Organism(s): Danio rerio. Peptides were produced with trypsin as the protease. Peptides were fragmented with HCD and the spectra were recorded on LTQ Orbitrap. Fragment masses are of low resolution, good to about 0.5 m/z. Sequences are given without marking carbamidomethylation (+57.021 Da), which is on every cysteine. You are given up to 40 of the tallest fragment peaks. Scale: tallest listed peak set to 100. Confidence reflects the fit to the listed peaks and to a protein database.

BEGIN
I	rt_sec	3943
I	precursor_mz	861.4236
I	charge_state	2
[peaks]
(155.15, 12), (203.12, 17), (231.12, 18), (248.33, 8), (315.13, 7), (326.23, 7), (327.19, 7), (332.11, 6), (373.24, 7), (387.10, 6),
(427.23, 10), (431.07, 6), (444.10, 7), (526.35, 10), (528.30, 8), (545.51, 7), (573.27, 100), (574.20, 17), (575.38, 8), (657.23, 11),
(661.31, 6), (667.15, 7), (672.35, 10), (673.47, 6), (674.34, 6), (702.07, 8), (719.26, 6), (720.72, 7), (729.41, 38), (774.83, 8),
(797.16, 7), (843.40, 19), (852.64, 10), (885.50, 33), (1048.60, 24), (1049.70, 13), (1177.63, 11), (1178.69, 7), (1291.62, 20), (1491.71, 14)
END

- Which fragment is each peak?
  203.12 (a2), 231.12 (b2), 248.33 (y2), 431.07 (b4), 528.30 (b5-NH3), 573.27 (y5), 574.20 (y5 isotope), 657.23 (b6-NH3), 672.35 (y6), 702.07 (y13-H2O^2), 729.41 (y7), 852.64 (precursor-H2O^2), 885.50 (y9), 1048.60 (y10), 1049.70 (y10 isotope), 1177.63 (y11), 1178.69 (y11 isotope), 1291.62 (y12), 1491.71 (y14)

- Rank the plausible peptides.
  VMAENEYGVGVPVETK
Posterior probability: 99%

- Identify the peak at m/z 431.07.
  At m/z 431.07: b4, corresponding to the first 4 residues (VMAE), charge 1+.

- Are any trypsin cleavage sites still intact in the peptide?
  The peptide contains none.

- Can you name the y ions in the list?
  y2, y5, y6, y7, y9, y10, y11, y12 and y14.

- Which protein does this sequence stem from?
  Titin isoform X1 (ttn.1, A0AC58GHJ4), residues 18533 to 18548.